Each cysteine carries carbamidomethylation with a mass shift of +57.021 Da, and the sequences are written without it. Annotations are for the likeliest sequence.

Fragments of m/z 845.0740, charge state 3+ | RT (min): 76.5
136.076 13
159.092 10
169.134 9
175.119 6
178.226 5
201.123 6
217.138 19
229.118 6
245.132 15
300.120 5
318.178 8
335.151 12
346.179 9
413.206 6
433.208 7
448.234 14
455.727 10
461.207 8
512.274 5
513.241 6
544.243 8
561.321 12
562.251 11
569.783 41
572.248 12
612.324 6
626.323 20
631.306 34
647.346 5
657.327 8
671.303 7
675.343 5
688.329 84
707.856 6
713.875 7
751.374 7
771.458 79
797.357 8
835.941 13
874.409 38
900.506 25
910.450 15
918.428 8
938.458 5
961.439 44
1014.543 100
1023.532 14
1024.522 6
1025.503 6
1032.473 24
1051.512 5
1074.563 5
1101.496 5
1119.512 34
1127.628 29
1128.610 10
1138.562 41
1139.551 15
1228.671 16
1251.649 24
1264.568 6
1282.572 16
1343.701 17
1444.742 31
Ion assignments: 318.178 y3; 433.208 y4; 631.306 y6; 688.329 y7; 874.409 y8; 961.439 y9; 1032.473 y10; 1119.512 y11; 1282.572 y12; 201.123 b2; 572.248 b5; 335.151 b6²⁺; 797.357 b7; 910.450 b8; 455.727 b8²⁺; 1023.532 b9; 512.274 b9²⁺; 1138.562 b10; 569.783 b10²⁺; 1251.649 b11; 626.323 b11²⁺; 707.856 b12²⁺; 751.374 b13²⁺; 671.303 y7-NH3; 1101.496 y11-H2O; 1264.568 y12-H2O; 1074.563 b10-CH4SO; 229.118 internal ID; 136.076 imm(Y); 159.092 imm(W)
Call: SISHM(+15.99)PQLIDIYSASWGPTDNGK (very strong)
Modified residues: oxidation on M5
Molecular formula: C111H169N29O37S
Theoretical neutral mass: 2532.1955 Da
Bond coverage: 16 of 22
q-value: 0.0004
Protein match: Neuroendocrine convertase 2 (Pcsk2, P21661)
Location: 253-275
Organism: Mus musculus
Observed mass: 2532.200 Da
Peptide ends: one end was not made by the enzyme
Order not shown by the fragments: S1-I2, S3-M5, P18-T19, N21-K23

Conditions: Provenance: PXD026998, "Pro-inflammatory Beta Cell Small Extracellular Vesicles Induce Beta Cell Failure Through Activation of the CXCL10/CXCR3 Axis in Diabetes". Source organism: Mus musculus. Recorded for this sample: strain: MIN6; material: small extracellular vesicles from beta cells. The protease here was trypsin. Acquisition: HCD on Orbitrap Fusion Lumos.